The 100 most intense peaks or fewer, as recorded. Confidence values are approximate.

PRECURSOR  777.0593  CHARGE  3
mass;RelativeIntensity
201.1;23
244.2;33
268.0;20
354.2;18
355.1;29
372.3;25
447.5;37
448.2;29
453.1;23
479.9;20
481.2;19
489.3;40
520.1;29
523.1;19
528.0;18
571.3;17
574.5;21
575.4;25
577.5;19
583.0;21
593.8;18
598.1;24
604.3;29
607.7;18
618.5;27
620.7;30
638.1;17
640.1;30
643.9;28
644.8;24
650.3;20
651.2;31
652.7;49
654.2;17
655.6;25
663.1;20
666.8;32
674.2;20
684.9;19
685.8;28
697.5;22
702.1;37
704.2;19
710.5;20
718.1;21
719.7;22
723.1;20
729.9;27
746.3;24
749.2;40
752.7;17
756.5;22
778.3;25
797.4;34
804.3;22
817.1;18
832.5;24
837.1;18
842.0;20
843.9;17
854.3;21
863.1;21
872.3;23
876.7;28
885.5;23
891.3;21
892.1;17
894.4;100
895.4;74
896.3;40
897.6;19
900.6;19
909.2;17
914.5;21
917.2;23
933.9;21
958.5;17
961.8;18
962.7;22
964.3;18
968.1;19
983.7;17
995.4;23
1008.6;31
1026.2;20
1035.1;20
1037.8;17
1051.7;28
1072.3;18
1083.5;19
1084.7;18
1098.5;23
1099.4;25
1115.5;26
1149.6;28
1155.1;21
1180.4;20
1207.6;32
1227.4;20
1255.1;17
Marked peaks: none made
Best candidate: none found
Neutral mass: 2328.156 Da

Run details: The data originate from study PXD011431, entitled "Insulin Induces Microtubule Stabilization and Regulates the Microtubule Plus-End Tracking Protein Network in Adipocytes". Species listed for the study: Rattus norvegicus and Mus musculus. The study asks how insulin regulates microtubules and the plus-end tracking protein network, centred on CLASP2 and G2L1, in 3T3-L1 adipocytes. Targeted phosphoproteomics of immunoprecipitated proteins in insulin-treated versus untreated cells, and G2L1 interactome studies, were done by gel-based LC-MS. Fragments were measured at unit resolution, so match them within 0.5 m/z.